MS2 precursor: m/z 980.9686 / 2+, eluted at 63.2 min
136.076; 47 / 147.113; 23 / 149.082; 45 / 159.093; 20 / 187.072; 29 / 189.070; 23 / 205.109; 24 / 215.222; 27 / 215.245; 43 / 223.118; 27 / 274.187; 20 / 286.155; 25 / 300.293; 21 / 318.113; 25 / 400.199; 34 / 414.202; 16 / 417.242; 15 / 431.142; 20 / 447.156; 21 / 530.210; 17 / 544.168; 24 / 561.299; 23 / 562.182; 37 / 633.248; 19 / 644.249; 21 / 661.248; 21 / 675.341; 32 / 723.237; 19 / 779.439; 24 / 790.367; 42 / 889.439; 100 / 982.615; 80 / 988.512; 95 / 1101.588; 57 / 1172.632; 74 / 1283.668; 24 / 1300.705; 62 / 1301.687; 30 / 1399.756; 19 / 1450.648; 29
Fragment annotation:
m/z 147.113: y1
m/z 187.072: int. GE
m/z 189.070: b2
m/z 318.113: b3
m/z 414.202: int. DVQA
m/z 417.242: y4
m/z 431.142: int. GEED
m/z 447.156: b4
m/z 544.168: b5-H2O
m/z 561.299: y6
m/z 562.182: b5
m/z 661.248: b6
m/z 675.341: y7
m/z 790.367: y8
m/z 889.439: y9
m/z 988.512: y10
m/z 1101.588: y11
m/z 1172.632: y12
m/z 1283.668: y13-NH3
m/z 1300.705: y13
m/z 1399.756: y14
Match: MGEEDVQALVVDNGSGNVK
Probability correct: 0.99
Runners-up: nothing close
Theoretical neutral mass: 1959.9208 Da
Mass error: +1.0 ppm
Species: Plasmodium falciparum
Precursor neutral mass: 1959.923 Da
Order not shown by the fragments: M1-G2, G14-S15, G16-V18

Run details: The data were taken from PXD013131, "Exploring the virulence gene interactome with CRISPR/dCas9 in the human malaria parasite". Sample species: Plasmodium falciparum 3D7. The sample: strain: 3D7. Digested with trypsin. For these measurements the instrument was Q Exactive HF-X and fragmentation was done by HCD.